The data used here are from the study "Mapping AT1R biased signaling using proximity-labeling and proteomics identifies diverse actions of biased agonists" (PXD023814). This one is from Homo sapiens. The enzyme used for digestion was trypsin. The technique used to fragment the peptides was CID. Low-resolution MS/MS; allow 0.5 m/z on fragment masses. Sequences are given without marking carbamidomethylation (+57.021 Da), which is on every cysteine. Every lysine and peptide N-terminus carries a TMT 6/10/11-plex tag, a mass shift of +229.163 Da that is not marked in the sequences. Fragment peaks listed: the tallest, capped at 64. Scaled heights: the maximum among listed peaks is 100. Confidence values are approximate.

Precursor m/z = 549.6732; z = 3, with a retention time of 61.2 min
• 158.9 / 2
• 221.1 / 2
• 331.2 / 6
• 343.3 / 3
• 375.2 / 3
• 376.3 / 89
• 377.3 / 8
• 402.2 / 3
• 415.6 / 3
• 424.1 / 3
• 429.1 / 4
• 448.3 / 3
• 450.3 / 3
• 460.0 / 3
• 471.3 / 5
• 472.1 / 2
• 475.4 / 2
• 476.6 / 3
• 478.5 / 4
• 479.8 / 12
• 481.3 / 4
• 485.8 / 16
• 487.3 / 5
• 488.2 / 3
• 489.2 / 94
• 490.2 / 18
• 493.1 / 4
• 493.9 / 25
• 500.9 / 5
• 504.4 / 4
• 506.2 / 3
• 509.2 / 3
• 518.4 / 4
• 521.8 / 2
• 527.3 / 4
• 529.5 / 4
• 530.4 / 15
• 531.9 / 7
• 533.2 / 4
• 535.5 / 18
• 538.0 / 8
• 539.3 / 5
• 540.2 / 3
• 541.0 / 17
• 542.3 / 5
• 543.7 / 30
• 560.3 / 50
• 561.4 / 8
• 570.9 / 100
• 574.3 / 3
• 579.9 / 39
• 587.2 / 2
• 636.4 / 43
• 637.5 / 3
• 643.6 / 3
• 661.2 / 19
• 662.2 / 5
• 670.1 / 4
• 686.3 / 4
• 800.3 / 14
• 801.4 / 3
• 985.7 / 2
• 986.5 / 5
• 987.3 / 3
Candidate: LPVFNWTALK
Confidence: firm, 99%
Other possibilities: -
Mods: only the fixed ones | Chemical formula: C75[13C]8H129N15[15N]2O17 | Mass error: +1.0 ppm | Bond coverage: 7 of 9 | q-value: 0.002 | Neutral mass: 1645.998 Da | Order not fixed by the main ion series: L1-V3
Fragment ions: 376.3 (y1), 489.2 (y2), 560.3 (y3), 661.2 (y4), 424.1 (y5(2+)), 481.3 (y6(2+)), 539.3 (b3), 686.3 (b4), 800.3 (b5), 986.5 (b6), 493.9 (b6(2+)), 579.9 (b8(2+)), 636.4 (b9(2+)), 542.3 (y3-18), 535.5 (b7-18(2+)), 570.9 (b8-18(2+)), 543.7 (p-18(3+)), 158.9 (Imm-W), 377.3 (y1 iso1), 490.2 (y2 iso1), 561.4 (y3 iso1), 662.2 (y4 iso1), 801.4 (b5 iso1)